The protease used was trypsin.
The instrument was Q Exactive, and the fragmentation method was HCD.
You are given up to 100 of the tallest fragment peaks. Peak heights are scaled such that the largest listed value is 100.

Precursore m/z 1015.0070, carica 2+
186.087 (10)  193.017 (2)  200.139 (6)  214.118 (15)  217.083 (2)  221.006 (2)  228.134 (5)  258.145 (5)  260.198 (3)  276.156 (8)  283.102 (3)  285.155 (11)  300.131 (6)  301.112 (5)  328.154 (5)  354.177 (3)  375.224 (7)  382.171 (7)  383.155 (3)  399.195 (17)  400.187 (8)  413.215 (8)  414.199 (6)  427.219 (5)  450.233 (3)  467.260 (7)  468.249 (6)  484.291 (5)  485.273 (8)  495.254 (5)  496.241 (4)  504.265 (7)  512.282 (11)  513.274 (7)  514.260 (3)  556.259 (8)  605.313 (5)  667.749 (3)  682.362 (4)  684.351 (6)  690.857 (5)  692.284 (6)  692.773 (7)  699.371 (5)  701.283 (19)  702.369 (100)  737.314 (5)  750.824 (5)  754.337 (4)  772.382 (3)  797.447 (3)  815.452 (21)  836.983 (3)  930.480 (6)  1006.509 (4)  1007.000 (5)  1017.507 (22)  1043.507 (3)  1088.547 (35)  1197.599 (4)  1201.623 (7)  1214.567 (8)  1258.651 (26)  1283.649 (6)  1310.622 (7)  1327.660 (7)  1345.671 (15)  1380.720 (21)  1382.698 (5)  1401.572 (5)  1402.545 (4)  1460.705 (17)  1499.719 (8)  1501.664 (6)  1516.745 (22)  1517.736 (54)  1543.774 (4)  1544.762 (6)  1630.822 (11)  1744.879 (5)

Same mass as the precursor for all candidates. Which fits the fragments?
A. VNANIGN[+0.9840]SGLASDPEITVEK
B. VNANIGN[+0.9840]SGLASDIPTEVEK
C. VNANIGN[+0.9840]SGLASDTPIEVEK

B.

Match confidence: 0.98
Identified fragments:
186.087,int NA
200.139,int NI-CO
214.118,b2
228.134,int NI
258.145,y2-H2O
276.156,y2
285.155,b3
300.131,int NAN
375.224,y3
382.171,b4-NH3
399.195,b4
413.215,int NANI
427.219,int DIPT
484.291,a5
495.254,b5-NH3
504.265,y4
512.282,b5
556.259,int PTEVE
605.313,y5
684.351,y6-H2O
702.369,y6
754.337,b8-NH3
797.447,y7-H2O
815.452,y7
930.480,y8
1017.507,y9
1088.547,y10
1201.623,y11
1214.567,b13
1258.651,y12
1310.622,b14-NH3
1327.660,b14
1345.671,y13
1460.705,y14
1499.719,y15-H2O
1517.736,y15
1630.822,y16
1744.879,y17